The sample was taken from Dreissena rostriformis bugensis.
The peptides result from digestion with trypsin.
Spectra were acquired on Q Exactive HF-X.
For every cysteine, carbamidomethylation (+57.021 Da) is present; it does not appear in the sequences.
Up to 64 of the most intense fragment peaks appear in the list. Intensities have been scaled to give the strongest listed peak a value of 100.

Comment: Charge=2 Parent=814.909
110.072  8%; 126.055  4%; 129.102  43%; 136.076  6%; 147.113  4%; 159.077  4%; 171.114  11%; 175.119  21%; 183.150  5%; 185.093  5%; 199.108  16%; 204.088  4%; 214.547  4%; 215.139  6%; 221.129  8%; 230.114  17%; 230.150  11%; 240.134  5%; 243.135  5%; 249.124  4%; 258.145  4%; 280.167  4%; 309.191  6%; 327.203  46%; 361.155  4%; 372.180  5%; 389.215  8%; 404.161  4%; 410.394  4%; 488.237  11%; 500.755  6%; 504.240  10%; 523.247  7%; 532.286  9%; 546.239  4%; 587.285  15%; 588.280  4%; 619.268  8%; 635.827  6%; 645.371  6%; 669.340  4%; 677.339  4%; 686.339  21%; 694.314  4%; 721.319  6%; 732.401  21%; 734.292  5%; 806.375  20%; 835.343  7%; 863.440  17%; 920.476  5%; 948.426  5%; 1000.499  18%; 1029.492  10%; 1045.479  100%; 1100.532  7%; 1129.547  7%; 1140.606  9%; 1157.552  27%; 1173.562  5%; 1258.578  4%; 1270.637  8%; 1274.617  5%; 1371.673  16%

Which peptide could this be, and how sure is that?
SGIPTKPITDDDVDR 0.99

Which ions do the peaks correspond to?
- 175.119: y_1
- 389.215: y_3
- 504.240: y_4
- 619.268: y_5
- 734.292: y_6
- 835.343: y_7
- 948.426: y_8
- 1045.479: y_9
- 523.247: y_9^2
- 1173.562: y_10
- 587.285: y_10^2
- 1274.617: y_11
- 1371.673: y_12
- 686.339: y_12^2
- 258.145: b_3
- 677.339: y_12-H2O^2
- 240.134: b_3-H2O
- 230.150: a_3
- 309.191: int PTK-H2O
- 327.203: int PTK
Probably mixed in: SAAMLGASEEHTALSR (2+, m/z 815.89): b_2 159.077, b_3 230.114, b_4 361.155, y_9 1029.492, y_10 1100.532, y_11 1157.552, y_12 1270.637